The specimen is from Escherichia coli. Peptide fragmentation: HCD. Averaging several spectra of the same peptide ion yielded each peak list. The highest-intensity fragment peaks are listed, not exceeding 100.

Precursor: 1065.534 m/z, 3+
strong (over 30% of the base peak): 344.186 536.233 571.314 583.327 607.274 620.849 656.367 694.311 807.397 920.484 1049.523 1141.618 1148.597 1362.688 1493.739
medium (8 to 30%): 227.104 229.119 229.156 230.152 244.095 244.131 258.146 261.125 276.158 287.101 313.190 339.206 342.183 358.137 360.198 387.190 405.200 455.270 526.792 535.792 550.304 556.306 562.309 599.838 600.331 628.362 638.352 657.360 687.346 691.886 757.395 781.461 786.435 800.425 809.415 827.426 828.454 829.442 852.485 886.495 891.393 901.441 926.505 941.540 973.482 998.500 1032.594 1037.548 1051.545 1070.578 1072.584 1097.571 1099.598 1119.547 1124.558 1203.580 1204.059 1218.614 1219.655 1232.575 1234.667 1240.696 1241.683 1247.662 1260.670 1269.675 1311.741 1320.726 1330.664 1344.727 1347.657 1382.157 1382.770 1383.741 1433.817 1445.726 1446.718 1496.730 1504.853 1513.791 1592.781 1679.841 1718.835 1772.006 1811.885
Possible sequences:
* SITKDQIIEAVAAM[Carboxy]SVMDVVELISAMEEK - near certain, 99%
Modified residues: carboxylation on M14
Intensity explained: 35%
Cleavages seen: 17 of 28
Order not shown by the fragments: S1-I7, I8-A10, A12-M14, E28-K29
Fragment matches:
ion	m/z
y2-H2O	258.15
y2	276.16
internal AVAA	313.19
y3-H2O	387.19
y3	405.20
y4	536.23
b10++	550.30
b11++	599.84
b11++ isotope	600.33
y5	607.27
y6	694.31
b7	786.44
y7	807.40
y8	920.48
y9	1049.52
b10	1099.60
y10	1148.60
y11	1247.66
y12	1362.69
y13	1493.74
y14	1592.78
y15	1679.84